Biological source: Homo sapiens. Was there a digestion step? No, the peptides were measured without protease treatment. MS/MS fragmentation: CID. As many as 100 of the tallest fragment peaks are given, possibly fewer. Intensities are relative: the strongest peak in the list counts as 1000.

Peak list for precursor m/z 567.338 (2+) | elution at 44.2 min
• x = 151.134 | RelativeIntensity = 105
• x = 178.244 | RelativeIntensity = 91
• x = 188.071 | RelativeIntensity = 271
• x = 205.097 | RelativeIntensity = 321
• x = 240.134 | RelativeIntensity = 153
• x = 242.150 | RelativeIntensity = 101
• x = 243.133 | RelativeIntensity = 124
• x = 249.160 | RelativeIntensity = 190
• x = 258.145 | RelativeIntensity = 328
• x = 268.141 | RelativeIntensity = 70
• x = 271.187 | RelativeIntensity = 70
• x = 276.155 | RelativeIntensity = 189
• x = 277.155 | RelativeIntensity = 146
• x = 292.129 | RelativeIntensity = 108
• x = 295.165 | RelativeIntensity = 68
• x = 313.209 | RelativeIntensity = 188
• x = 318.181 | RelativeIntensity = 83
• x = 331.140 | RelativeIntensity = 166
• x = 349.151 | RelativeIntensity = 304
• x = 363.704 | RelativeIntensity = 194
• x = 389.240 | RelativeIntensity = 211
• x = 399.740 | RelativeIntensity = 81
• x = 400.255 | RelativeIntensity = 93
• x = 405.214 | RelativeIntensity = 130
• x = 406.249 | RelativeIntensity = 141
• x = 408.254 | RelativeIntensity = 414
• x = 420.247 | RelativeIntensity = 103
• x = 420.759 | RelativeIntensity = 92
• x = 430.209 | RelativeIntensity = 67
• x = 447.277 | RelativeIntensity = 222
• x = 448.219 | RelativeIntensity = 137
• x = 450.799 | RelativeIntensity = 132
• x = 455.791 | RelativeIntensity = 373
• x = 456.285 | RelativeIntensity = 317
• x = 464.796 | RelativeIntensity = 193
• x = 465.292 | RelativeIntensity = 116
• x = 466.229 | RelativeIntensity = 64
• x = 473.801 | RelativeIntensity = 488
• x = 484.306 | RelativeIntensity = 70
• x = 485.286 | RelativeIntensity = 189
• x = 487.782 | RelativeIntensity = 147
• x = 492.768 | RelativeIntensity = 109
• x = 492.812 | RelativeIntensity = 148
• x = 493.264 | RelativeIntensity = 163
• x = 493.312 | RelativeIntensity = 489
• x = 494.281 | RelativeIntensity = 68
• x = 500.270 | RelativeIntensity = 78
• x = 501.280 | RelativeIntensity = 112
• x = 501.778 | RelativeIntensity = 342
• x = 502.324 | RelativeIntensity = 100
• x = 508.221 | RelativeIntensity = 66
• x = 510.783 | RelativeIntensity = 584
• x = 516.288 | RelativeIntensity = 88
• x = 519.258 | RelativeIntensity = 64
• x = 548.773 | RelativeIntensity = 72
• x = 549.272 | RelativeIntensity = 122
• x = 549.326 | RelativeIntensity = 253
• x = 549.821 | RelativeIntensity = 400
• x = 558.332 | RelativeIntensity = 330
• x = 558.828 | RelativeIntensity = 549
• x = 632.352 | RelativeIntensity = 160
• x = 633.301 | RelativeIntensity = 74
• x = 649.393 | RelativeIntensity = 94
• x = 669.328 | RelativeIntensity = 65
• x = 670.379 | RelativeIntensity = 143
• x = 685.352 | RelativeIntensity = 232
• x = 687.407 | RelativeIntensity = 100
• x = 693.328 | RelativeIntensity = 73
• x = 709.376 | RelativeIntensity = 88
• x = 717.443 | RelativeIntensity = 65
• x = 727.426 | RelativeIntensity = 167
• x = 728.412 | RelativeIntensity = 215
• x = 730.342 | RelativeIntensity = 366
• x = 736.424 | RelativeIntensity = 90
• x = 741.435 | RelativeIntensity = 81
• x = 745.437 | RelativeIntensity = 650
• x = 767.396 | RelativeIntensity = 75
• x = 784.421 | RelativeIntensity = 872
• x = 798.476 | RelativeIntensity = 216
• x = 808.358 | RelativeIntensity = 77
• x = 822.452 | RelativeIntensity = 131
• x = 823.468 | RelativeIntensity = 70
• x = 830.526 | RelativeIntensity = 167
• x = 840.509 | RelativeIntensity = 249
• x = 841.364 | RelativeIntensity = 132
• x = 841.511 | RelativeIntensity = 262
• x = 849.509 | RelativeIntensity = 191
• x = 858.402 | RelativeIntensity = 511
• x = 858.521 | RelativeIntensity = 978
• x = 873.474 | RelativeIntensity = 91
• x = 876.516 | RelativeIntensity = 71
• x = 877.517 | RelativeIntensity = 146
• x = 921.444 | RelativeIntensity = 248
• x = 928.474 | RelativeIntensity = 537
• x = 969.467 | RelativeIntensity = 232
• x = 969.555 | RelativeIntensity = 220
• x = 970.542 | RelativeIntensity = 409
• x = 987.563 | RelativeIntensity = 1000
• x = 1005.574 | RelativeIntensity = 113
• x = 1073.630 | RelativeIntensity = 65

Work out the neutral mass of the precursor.
From (m/z − 1.00728) × 2 we get 1132.661 Da.

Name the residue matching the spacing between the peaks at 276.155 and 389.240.
Measured gap 113.085 versus residue mass 113.084: a match to leucine or isoleucine (L/I).

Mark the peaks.
276.155 y2 +EK, 389.240 y3 +L, 502.324 y4 +L, 649.393 y5 +F, 736.424 y6 +S, 849.509 y7 +L, 485.286 b4, 632.352 b5 +F, 745.437 b6 +L, 858.521 b7 +L, 987.563 b8 +E, 494.281 b8^2, 258.145 y2-H2O, 268.141 b2-NH3, 727.426 b6-H2O, 728.412 b6-NH3, 840.509 b7-H2O, 420.759 b7-H2O^2, 969.555 b8-H2O, 970.542 b8-NH3, 717.443 a6, 830.526 a7, 558.332 prec-H2O^2, 558.828 prec-NH3^2, 841.511 b7-H2O iso1

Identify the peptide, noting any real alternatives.
QRLSFLLEK
Confidence: secure

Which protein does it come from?
Cyclin-I (CCNI, Q14094), residues 10 to 18.

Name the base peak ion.
The peak at m/z 987.563 is the ion b8, which here means the first 8 residues (QRLSFLLE), charge 1+.

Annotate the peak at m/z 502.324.
m/z 502.324 is identified as y4, representing the last 4 residues (LLEK), charge 1+.